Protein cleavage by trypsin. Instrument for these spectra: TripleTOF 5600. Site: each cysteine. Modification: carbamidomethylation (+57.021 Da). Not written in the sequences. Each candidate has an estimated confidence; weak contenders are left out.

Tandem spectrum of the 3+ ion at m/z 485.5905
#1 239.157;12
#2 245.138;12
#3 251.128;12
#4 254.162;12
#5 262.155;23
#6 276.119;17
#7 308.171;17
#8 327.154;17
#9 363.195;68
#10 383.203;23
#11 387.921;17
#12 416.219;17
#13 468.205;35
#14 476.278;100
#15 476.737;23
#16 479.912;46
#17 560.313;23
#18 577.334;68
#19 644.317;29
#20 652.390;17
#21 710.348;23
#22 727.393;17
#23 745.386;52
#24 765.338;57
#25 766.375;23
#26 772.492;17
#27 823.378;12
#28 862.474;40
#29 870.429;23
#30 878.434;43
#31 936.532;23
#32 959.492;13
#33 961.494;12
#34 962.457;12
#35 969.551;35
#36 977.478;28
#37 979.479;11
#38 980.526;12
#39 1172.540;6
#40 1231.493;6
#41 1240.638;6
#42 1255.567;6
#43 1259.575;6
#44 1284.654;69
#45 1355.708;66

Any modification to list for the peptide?
None to report.

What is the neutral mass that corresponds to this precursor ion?
In daltons, 1453.750, from (m/z − 1.00728) × 3.

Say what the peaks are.
y2 at 262.155 | int. LGH at 308.171 | y3 at 363.195 | y4 at 476.278 | p-NH3^3+ at 479.912 | y5-NH3 at 560.313 | y5 at 577.334 | b8 at 765.338 | y8 at 862.474 | b9 at 878.434 | y9-H2O at 959.492 | y9 at 977.478 | b10 at 979.479 | y12 at 1284.654 | y13 at 1355.708

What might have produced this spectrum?
* VALGHDGDLTLTSR, 99%

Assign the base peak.
m/z 476.278 is labelled y4, which refers to the last 4 residues (LTSR), charge 1+.